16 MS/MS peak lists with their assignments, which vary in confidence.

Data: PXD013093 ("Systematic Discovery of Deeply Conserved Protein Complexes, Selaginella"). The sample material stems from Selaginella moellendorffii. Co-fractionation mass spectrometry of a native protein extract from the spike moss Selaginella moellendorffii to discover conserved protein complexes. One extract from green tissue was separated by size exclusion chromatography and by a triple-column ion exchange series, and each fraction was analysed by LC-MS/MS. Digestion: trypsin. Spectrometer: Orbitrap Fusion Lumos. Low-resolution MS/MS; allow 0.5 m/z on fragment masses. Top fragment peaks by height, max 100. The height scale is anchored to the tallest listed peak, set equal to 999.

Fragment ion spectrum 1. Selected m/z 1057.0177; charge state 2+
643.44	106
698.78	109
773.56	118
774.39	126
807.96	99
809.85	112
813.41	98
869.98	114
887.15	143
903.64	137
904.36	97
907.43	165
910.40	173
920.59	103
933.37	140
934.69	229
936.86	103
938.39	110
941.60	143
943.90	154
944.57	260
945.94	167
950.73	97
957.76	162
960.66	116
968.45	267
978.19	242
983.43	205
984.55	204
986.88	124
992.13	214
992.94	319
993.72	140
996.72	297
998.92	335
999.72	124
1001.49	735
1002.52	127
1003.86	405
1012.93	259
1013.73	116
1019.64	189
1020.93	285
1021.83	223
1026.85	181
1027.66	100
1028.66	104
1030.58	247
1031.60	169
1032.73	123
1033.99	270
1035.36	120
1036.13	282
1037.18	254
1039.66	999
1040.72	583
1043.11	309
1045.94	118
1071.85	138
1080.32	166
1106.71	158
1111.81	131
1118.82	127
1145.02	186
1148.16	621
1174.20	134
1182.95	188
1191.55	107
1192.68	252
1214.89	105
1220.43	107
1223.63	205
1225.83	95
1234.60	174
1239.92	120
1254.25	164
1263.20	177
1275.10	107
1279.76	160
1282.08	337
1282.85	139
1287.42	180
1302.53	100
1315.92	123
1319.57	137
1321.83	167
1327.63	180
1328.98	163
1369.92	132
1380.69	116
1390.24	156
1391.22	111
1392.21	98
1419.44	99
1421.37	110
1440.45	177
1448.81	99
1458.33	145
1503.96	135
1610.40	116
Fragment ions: nothing assigned
Best match: unassigned

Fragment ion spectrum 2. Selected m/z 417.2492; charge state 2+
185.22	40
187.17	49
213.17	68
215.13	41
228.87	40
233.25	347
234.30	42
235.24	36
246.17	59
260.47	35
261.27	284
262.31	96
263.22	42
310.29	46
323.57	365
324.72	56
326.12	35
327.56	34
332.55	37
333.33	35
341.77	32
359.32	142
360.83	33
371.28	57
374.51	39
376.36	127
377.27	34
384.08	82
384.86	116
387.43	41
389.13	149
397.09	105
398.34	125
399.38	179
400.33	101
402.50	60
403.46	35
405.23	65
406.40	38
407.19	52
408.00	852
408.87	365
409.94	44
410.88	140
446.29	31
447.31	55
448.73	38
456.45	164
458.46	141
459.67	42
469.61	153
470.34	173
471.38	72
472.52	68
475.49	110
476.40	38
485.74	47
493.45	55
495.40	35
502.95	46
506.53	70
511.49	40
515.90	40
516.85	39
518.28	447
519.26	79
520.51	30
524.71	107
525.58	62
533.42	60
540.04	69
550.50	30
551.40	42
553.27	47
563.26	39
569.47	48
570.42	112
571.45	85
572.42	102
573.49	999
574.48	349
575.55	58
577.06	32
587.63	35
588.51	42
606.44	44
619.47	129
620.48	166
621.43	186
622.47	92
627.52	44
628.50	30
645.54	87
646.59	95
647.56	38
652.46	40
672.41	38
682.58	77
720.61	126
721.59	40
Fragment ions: y3 +IAR (359.32) | y4 +V (458.46) | y5 +D (573.49) | y6 +F (720.61) | b2 +LF (261.27) | b3 +D (376.36) | b4 +V (475.49) | b5 +I (588.51) | b5-H2O (570.42) | a2 (233.25) | p-H2O^2+ (408.00) | b3 isotope (377.27) | b4 isotope (476.40) | y5 isotope (574.48) | y6 isotope (721.59)
Best match: LFDVIAR [40%]; or another sequence or form [60%]

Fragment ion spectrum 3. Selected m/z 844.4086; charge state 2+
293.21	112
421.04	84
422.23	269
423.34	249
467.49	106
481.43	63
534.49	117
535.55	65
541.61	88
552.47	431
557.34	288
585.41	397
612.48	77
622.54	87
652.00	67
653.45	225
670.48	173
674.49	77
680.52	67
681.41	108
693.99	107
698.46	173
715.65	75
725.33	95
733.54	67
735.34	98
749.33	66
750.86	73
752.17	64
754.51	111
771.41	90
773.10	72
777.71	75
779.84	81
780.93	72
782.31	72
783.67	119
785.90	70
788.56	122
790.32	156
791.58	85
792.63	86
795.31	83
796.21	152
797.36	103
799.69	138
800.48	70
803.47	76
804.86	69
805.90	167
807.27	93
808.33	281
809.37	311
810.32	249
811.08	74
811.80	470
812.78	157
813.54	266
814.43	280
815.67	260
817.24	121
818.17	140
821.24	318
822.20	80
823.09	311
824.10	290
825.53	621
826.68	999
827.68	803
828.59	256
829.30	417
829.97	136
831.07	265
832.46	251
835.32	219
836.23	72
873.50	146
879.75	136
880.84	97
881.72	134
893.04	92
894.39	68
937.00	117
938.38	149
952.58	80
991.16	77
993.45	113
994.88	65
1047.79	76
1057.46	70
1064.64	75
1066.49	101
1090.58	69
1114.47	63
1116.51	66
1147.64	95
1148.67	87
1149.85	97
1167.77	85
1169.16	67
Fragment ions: nothing assigned
Best match: none found

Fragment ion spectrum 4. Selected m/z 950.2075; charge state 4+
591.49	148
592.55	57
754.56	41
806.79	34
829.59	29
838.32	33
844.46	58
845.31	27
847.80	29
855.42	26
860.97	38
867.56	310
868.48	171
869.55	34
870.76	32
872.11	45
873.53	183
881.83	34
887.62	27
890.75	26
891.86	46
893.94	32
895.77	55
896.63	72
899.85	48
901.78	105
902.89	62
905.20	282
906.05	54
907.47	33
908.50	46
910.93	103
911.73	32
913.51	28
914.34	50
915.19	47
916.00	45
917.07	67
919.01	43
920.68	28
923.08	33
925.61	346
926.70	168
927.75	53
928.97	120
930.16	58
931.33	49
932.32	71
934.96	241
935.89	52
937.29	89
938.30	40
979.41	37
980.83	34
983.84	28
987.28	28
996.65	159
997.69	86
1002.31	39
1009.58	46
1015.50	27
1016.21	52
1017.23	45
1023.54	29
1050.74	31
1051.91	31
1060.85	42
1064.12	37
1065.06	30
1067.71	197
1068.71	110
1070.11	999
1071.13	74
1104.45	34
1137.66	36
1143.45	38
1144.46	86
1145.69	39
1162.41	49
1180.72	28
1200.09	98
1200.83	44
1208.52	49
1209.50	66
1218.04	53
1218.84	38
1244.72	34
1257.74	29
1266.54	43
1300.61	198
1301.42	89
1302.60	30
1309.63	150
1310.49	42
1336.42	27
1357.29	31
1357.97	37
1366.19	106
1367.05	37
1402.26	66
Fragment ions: nothing assigned
Best match: unknown

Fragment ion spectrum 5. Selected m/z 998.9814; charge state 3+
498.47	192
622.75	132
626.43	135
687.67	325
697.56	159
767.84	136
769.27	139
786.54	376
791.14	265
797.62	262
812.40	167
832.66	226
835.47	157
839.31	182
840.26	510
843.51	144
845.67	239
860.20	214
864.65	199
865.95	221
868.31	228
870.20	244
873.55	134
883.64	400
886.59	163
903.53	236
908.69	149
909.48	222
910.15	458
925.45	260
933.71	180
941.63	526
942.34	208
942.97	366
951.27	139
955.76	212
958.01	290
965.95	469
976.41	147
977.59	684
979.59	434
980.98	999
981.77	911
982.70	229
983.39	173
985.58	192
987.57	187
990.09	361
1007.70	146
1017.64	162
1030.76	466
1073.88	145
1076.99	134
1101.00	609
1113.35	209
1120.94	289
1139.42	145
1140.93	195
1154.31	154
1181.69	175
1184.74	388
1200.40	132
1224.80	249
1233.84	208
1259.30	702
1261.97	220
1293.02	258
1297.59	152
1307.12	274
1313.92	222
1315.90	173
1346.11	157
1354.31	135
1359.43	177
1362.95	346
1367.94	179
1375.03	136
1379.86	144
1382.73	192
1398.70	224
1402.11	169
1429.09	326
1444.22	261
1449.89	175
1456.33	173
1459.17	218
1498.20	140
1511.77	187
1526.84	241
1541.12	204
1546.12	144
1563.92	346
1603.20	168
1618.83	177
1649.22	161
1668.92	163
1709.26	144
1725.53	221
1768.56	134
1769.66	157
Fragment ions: nothing assigned
Best match: not identified

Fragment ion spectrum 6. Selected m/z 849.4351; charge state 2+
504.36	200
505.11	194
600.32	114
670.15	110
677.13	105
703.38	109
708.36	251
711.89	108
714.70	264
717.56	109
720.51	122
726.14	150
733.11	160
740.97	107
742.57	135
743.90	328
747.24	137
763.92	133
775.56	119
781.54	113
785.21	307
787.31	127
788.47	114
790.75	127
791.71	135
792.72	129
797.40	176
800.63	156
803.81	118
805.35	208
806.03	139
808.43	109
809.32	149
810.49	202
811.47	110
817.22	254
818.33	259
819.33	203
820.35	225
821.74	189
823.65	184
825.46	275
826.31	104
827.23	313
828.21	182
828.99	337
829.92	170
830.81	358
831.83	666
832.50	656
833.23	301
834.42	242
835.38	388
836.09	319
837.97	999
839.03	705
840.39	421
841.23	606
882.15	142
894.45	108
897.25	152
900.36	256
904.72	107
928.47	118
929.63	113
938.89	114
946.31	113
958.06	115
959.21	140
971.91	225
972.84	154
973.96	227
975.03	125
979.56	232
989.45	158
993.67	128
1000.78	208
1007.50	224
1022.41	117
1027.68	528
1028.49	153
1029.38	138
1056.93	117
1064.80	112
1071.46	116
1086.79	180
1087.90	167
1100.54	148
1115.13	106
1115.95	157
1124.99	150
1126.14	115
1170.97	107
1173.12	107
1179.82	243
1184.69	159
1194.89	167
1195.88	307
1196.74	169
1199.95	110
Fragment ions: y8 (900.36) | b10 (1071.46) | p-H2O^2+ (840.39) | p-NH3^2+ (841.23)
Best match: VLASQLDAWSHQSAGK [35%]; or another sequence or form [65%]

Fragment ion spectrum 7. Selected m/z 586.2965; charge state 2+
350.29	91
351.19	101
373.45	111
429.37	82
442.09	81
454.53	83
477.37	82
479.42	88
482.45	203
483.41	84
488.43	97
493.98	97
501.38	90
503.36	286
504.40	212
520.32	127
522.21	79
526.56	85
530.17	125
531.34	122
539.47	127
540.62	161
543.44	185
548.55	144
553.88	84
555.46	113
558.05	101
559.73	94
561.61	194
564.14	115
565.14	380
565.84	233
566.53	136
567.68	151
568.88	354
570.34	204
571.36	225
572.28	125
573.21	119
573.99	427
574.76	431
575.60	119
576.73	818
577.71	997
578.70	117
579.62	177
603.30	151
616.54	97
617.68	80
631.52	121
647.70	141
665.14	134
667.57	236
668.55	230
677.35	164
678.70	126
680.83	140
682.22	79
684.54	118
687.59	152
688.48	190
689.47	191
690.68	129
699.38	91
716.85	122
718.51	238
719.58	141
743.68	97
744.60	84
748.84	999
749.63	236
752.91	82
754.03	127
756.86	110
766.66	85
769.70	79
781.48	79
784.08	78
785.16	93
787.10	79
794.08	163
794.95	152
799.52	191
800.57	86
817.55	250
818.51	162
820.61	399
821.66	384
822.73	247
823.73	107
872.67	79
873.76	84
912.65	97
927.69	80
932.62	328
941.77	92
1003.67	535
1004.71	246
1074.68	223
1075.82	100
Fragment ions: nothing assigned
Best match: unidentified

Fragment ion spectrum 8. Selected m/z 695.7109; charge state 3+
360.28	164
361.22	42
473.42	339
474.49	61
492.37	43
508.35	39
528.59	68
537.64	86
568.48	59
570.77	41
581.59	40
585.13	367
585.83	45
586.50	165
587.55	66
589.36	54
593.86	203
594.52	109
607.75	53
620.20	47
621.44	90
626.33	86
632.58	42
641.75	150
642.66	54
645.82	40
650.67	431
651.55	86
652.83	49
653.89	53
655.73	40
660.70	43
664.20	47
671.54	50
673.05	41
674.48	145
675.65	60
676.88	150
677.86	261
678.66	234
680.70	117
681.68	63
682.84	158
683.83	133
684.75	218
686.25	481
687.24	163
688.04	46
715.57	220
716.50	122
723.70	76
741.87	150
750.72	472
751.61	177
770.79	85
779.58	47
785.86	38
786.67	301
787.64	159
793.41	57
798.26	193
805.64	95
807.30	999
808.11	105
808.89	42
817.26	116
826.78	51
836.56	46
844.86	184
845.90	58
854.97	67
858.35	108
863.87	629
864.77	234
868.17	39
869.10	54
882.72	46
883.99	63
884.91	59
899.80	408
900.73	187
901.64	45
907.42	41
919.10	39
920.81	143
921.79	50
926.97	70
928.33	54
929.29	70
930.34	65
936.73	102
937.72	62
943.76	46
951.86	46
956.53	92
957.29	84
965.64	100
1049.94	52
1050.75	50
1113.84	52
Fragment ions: y3 +NAR (360.28) | y4 +I (473.42) | y5 +I (586.50) | y6 +E (715.57) | y7 +A (786.67) | y8 +L (899.80) | y10 +TL (1113.84) | b10^2+ (537.64) | b11^2+ +L (593.86) | b12^2+ +L (650.67) | b13^2+ +A (686.25) | b14^2+ +E (750.72) | b15^2+ +I (807.30) | b16^2+ +I (863.87) | b17^2+ +N (920.81) | b11-H2O^2+ (585.13) | b15-H2O^2+ (798.26) | y3 isotope (361.22) | y4 isotope (474.49) | y5 isotope (587.55) | y6 isotope (716.50) | y7 isotope (787.64) | y8 isotope (900.73)
Best match: HPLYGSVAM[Oxidation]TLLAEIINAR [95%]

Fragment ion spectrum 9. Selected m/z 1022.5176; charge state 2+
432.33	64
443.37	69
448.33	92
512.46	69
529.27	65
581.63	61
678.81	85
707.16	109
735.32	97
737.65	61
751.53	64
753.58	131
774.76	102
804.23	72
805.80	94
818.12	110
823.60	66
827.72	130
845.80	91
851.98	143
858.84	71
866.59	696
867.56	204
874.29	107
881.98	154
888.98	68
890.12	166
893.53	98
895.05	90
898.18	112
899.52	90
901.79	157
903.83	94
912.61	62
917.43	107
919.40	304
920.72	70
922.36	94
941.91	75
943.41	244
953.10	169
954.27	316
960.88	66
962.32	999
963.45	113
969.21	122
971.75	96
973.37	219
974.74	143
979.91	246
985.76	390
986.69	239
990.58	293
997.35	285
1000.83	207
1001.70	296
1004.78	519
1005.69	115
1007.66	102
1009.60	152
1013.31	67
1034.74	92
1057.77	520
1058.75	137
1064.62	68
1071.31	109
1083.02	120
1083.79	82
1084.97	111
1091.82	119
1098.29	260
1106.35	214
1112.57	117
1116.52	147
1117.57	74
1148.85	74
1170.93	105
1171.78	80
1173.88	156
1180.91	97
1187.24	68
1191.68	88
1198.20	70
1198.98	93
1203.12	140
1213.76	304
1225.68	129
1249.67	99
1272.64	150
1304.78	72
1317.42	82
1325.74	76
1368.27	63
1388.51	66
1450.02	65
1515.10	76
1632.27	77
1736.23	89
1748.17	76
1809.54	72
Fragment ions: nothing assigned
Best match: none found

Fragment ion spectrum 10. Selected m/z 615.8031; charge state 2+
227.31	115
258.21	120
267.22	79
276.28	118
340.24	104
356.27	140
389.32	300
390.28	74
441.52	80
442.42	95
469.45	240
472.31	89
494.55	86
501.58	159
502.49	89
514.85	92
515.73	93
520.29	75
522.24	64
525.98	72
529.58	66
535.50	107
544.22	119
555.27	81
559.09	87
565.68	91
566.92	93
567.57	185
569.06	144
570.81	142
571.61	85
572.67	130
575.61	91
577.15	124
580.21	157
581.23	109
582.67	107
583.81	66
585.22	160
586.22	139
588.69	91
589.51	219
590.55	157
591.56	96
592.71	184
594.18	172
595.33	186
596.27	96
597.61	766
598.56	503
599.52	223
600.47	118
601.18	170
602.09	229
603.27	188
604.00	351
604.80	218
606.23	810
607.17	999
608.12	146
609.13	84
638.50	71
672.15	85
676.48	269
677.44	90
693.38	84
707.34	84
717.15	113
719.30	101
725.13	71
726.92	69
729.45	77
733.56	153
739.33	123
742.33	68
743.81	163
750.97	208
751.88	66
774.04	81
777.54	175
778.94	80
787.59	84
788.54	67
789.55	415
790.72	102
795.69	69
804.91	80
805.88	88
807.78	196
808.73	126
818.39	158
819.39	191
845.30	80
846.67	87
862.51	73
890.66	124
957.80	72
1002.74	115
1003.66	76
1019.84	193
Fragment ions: nothing assigned
Best match: not identified

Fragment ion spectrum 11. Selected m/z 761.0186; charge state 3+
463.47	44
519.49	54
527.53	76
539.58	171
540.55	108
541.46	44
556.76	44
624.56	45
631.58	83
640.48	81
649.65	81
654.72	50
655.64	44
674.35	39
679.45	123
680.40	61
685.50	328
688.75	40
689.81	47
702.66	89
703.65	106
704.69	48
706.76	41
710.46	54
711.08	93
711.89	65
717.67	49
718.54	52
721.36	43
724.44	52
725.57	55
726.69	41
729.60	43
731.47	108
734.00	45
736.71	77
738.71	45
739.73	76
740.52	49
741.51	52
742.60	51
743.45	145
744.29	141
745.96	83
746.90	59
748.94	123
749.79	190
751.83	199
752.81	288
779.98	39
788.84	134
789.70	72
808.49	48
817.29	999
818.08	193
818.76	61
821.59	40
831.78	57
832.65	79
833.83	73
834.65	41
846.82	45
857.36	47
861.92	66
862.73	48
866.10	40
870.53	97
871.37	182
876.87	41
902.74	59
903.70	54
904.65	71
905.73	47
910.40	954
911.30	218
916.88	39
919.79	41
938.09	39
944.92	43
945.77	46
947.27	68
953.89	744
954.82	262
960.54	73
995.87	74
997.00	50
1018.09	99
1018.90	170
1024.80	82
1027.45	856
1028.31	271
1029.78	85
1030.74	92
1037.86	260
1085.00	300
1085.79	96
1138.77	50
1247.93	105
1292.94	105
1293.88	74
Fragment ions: y13^2+ (788.84) | y14^2+ +G (817.29) | y15^2+ +W (910.40) | y16^2+ +S (953.89) | y17^2+ +F (1027.45) | y17-H2O^2+ (1018.09)
Best match: IDFSWGDDAYHQETLENLK [45%]; or another sequence or form [55%]

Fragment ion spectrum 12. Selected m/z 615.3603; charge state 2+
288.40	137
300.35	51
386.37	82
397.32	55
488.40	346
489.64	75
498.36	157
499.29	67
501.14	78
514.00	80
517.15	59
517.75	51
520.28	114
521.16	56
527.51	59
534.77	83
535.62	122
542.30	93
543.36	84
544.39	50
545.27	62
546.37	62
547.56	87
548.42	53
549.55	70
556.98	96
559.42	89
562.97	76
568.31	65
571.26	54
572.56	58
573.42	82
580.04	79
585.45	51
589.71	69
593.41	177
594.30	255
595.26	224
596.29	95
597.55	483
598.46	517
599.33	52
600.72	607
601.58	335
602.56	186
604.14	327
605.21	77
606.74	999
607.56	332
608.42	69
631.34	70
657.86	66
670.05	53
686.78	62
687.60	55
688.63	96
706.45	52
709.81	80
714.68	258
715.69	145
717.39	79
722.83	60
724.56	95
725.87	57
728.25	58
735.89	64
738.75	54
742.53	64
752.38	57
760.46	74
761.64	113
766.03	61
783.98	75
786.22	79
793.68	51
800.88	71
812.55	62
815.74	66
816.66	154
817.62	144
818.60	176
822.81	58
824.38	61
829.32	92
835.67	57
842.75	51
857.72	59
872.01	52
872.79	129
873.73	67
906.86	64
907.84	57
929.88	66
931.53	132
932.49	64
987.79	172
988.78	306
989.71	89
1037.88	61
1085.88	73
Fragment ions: y2 +IR (288.40) | y4 +SL (488.40) | y5 +L (601.58) | y6 +L (714.68) | y7 +T (815.74) | y8 +G (872.79) | y9 +D (987.79) | b7 (742.53) | b4-H2O (397.32) | b5-H2O (498.36) | b7-H2O (724.56) | p-H2O^2+ (606.74) | b5-H2O isotope (499.29) | y6 isotope (715.69) | y8 isotope (873.73)
Best match: EIDGTLLSLIR [95%]

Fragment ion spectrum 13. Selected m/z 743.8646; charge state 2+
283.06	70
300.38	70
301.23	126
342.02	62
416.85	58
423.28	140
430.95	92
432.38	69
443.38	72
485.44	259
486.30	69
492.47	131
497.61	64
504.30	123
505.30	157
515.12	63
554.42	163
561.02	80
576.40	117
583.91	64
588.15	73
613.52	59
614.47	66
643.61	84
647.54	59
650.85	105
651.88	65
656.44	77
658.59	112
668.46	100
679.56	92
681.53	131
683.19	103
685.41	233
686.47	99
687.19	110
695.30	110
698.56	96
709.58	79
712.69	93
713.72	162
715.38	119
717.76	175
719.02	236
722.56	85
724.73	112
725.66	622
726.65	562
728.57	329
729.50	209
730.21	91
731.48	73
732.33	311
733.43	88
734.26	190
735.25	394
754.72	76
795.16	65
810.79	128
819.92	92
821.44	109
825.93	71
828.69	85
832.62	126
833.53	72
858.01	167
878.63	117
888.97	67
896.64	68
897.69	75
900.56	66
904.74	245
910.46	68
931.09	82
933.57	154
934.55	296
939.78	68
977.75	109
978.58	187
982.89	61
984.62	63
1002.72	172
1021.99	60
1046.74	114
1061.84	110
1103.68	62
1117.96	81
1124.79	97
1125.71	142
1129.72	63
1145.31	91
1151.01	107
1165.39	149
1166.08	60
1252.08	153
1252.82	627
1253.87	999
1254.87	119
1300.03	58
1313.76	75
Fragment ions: nothing assigned
Best match: unassigned

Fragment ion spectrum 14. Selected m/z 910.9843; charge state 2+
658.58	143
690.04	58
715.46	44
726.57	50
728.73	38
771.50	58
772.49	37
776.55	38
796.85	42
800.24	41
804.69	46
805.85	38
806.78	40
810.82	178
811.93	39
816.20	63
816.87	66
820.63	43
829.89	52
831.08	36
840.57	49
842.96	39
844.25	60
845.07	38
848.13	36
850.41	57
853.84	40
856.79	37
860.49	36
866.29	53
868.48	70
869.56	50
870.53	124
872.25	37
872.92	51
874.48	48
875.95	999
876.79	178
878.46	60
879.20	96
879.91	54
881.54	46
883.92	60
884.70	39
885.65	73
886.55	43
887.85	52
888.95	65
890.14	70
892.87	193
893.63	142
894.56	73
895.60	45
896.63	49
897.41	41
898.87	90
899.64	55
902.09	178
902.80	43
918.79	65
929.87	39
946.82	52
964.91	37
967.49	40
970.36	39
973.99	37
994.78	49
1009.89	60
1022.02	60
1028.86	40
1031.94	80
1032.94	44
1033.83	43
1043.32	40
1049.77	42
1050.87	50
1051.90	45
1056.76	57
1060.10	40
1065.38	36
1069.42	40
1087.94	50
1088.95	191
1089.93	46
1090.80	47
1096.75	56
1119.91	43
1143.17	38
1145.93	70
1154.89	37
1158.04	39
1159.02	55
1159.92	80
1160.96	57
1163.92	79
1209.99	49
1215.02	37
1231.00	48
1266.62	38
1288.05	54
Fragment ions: nothing assigned
Best match: no peptide assigned

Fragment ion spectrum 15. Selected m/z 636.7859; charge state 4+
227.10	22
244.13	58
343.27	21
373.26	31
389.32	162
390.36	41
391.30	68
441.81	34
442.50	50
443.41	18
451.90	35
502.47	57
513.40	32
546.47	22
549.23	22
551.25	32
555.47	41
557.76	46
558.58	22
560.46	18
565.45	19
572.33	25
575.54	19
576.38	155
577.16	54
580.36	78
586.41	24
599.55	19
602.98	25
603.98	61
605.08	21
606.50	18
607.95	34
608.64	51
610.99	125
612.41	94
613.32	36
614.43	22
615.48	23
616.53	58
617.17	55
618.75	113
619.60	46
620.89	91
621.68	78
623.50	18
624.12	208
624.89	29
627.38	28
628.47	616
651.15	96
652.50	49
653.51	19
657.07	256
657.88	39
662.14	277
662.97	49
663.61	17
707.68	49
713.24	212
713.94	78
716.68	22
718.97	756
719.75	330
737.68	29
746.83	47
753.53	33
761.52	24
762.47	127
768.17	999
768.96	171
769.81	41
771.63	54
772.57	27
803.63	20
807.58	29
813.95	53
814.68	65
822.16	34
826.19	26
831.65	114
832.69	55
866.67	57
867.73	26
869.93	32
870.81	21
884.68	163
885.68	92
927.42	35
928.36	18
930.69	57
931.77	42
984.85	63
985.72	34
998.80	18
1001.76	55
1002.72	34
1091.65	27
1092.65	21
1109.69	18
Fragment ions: y11^2+ (662.14) | y16^3+ (618.75) | y17^3+ +D (657.07) | b2 +DQ (244.13)
Best match: DQM[Oxidation]WDDSNTLGPHEIHSYLNR [90%]

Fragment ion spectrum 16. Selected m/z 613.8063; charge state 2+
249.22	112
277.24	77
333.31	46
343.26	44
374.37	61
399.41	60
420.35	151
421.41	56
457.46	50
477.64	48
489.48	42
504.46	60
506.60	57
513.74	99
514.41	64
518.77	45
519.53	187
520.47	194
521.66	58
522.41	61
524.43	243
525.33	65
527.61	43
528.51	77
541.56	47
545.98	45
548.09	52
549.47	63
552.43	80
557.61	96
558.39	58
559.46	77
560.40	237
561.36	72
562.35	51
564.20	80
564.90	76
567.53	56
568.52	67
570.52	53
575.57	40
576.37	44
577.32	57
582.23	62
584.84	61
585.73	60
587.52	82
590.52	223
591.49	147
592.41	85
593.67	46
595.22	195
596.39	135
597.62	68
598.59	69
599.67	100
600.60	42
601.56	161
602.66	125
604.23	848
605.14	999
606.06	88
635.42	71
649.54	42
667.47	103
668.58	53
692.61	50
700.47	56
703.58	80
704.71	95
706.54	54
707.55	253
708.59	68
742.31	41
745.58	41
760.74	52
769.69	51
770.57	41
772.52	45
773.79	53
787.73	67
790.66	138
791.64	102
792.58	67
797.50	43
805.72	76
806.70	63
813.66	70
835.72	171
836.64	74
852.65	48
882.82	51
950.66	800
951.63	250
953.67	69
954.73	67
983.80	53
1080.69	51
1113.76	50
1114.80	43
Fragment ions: y6 (560.40) | y7 +F (707.55) | y8 +Q (835.72) | y9 +D (950.66) | y10 +Y (1113.76) | y10^2+ (557.61) | b2 +LY (277.24) | b4 +DQ (520.47) | b5 +F (667.47) | b10 (1080.69) | b5-H2O (649.54) | b6-H2O (706.54) | a2 (249.22) | p-H2O^2+ (605.14) | b4 isotope (521.66) | y6 isotope (561.36) | b5 isotope (668.58) | y7 isotope (708.59) | y9 isotope (951.63) | y10 isotope (1114.80)
Best match: LYDQFGEAGVK [80%]; or another sequence or form [20%]